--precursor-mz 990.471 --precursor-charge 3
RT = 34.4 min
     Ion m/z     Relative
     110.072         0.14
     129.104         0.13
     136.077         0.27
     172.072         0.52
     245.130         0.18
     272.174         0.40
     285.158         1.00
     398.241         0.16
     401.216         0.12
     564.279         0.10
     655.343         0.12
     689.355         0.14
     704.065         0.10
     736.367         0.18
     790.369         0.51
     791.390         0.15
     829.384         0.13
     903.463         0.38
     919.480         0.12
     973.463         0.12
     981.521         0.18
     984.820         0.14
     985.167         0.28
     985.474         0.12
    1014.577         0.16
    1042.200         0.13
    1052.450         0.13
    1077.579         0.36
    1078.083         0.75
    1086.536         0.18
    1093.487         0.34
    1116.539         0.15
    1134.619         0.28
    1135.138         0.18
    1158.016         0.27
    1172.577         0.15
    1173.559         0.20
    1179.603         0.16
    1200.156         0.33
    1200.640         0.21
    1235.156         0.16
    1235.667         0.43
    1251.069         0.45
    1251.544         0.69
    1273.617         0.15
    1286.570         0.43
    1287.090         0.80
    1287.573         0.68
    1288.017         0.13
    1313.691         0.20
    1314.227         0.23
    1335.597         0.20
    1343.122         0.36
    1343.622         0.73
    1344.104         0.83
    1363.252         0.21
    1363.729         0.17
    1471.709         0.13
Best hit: NGIIAWENQATDYPTTGPDLPEYEPR with a sodium ion in place of a proton (+21.982 Da) (unlocalised) - 0.90
Taxon: Acididesulfobacillus acetoxydans
Neutral mass: 2968.391 Da
Matched peaks:
- immonium Y, 136.077
- b2+, 172.072
- y2+, 272.174
- b3+, 285.158
- b4+, 398.241
- y3+, 401.216
- y4+, 564.279
- y13++, 736.367
- y6+, 790.369
- y7+, 903.463
- y19++, 1093.487
- y20++, 1158.016
- y10+, 1172.577
- y21++, 1251.069
- y11+, 1273.617
- y22++, 1286.570
- b12+, 1335.597
- y23++, 1343.122
- y23++ 13C, 1343.622
- y13+, 1471.709

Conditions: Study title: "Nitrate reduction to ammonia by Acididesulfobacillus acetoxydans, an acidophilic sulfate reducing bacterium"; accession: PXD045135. The biological source of the sample is Acididesulfobacillus acetoxydans. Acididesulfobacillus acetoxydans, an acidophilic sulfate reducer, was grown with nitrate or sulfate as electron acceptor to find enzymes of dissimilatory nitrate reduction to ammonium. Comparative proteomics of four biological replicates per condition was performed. Recorded for this sample: strain: DSM 29876; material: cells; medium: anoxic basal medium with glycerol and yeast extract; time: mid-exponential phase; treatment: nitrate as electron acceptor (20 mM nitrate). Enzyme used for proteolysis: trypsin. Tandem mass spectra were obtained on Orbitrap Exploris 480 by means of HCD fragmentation.